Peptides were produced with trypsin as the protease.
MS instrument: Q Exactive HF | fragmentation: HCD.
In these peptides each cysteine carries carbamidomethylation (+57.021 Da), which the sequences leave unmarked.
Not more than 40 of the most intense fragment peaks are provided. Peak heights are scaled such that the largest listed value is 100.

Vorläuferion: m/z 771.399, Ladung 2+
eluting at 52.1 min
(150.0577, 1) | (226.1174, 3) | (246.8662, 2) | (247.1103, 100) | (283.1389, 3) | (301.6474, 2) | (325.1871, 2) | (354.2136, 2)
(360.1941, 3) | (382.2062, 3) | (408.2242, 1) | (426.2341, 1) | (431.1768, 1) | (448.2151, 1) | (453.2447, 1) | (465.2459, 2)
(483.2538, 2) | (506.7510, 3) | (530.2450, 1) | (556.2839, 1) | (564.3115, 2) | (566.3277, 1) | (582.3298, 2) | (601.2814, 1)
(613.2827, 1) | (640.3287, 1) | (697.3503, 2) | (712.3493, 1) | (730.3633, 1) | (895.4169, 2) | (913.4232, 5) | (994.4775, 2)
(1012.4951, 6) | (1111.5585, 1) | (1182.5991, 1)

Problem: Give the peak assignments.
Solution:
- 150.0577: y1+
- 226.1174: int. PQ
- 247.1103: y2+
- 283.1389: b3+
- 325.1871: int. PQV
- 354.2136: a4+
- 360.1941: y3+
- 382.2062: b4+
- 426.2341: int. PQVT
- 431.1768: int. VDSE
- 465.2459: b5-H2O+
- 483.2538: b5+
- 564.3115: b6-H2O+
- 640.3287: int. PQVTVD
- 697.3503: b7+
- 895.4169: b9-H2O+
- 913.4232: b9+
- 994.4775: b10-H2O+
- 1012.4951: b10+
- 1111.5585: b11+
- 1182.5991: b12+

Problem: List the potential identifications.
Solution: GPQVTVDSEVVALPM
Confidence: 99%